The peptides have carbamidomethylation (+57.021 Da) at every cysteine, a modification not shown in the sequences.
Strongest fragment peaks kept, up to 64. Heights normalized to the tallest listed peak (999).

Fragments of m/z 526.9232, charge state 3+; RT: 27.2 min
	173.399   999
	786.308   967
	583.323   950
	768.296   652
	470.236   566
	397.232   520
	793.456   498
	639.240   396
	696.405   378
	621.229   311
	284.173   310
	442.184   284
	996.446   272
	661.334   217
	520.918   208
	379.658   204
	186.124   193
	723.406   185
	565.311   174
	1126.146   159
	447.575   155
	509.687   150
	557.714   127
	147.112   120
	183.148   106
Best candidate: EQHDEFPLIADHK
P(correct): 99%
Molecular formula: C70H103N19O23
Error: +0.2 ppm
Explained intensity: 75%
Backbone bonds with an ion: 8 of 12
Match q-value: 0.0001
Source protein: Acetophenone carboxylase delta subunit (apc4, A0A0D8FXP2)
Protein positions: 51-63
Observed mass: 1577.748 Da
Order not shown by the fragments: E1-Q2, H3-E5, A10-D11
Ions assigned:
y1: 147.112
y2: 284.173
y4: 470.236
y5: 583.323
y6: 696.405
y7: 793.456
y7²⁺: 397.232
y11²⁺: 661.334
b5: 639.240
b6: 786.308
b7²⁺: 442.184
b8: 996.446
y5-H2O: 565.311
b5-H2O: 621.229
b6-H2O: 768.296
precursor-H2O³⁺: 520.918

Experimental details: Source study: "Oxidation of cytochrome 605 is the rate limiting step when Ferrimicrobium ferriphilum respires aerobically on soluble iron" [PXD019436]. The sample under study is from Ferrimicrobium acidiphilum DSM 19497. Conditions of this sample: run type: fraction series; strain: DSM 19497; material: cells; fraction: basic reverse phase fraction 05. Digest: trypsin. Which instrument and fragmentation? Orbitrap Fusion and HCD.